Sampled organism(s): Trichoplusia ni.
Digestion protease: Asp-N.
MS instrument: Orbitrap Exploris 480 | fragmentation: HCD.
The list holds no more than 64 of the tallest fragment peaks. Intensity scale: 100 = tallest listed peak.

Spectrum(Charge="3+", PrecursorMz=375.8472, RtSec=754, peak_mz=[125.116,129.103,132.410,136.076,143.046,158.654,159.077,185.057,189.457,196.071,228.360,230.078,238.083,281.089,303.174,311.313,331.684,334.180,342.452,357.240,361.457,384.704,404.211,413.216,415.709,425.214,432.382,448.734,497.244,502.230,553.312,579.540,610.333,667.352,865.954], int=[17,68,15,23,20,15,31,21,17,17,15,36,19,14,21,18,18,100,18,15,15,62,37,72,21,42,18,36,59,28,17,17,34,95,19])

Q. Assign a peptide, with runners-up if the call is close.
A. DNAGTGGKSRY
ID confidence: near certain

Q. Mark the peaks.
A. {"136.076": "imm Y", "159.077": "GT internal", "230.078": "b2+", "334.180": "y6++", "384.704": "y7++", "404.211": "y8-H2O++", "413.216": "y8++", "425.214": "y3+", "448.734": "y9++", "497.244": "y10-NH3++", "553.312": "y4+", "610.333": "y5+", "667.352": "y6+"}

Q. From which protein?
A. Splicing factor 3B subunit 1-like (LOC113506978, A0A7E5WYS2), residues 47 to 57; it is shared, with other genes numbering 1.

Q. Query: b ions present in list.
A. b2.